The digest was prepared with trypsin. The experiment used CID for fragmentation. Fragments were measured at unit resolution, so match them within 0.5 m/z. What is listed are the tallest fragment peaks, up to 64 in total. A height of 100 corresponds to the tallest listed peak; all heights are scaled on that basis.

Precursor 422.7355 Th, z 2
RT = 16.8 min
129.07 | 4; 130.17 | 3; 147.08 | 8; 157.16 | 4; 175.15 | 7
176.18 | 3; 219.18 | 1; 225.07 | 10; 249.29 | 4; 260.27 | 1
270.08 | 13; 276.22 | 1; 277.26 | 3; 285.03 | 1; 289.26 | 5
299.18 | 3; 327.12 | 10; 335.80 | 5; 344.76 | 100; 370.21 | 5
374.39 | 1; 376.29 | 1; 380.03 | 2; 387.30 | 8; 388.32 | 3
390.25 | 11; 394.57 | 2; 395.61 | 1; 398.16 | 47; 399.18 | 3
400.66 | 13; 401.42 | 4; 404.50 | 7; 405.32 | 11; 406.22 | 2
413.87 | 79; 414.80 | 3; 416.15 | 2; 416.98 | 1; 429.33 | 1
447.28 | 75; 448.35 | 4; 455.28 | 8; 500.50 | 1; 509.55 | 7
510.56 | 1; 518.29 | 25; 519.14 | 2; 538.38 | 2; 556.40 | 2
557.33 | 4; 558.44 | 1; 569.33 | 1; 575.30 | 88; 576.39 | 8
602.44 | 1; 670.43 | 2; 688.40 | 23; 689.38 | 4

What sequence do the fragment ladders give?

For precursor m/z 422.7355 and charge 2+: neutral mass 843.456 Da.

The y ions, taken from the C-terminus, build up from water plus a proton (19.018):
y1 175.15: +156.13 = R
y2 289.26: +114.11 = N
y3 390.25: +100.99 = T
y4 447.28: +57.03 = G
y5 518.29: +71.01 = A
y6 575.30: +57.01 = G
y7 688.40: +113.10 = L/I
Last y ion to MH+: 156.06 = maybe R, or G + V; order not shown

The b series goes from the N-terminus, and its starting value is a proton (1.007):
b(n) 270.08: +269.07 = maybe L/I + R; order not shown
b(n) 327.12: +57.04 = G
b(n) 398.16: +71.04 = A
b(n) 455.28: +57.12 = G
b(n) 556.40: +101.12 = T
End of the b ladder to MH+ - H2O: 270.05 = maybe N + R; order not shown

These singly charged ions give only part of the sequence: <156.06>LGAGTNR. L is written for L/I.

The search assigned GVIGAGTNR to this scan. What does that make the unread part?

156.06 = GV (calculated 156.090)
Peptide mass: 843.456 Da (calculated).

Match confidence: firm
Interpreted peaks:
y7++ 344.76
y6 575.30
prec-H2O++ 413.87
y4 447.28
b5 398.16
y5 518.29
y7 688.40
b3 270.08
y3 390.25
b4 327.12
y6 isotope 576.39
b6 455.28
y1 175.15
y2 289.26
a2 129.07
y4 isotope 448.35
y7 isotope 689.38
y6-H2O 557.33
b5 isotope 399.18
a4 299.18
y5 isotope 519.14
b7 556.40
y6-H2O isotope 558.44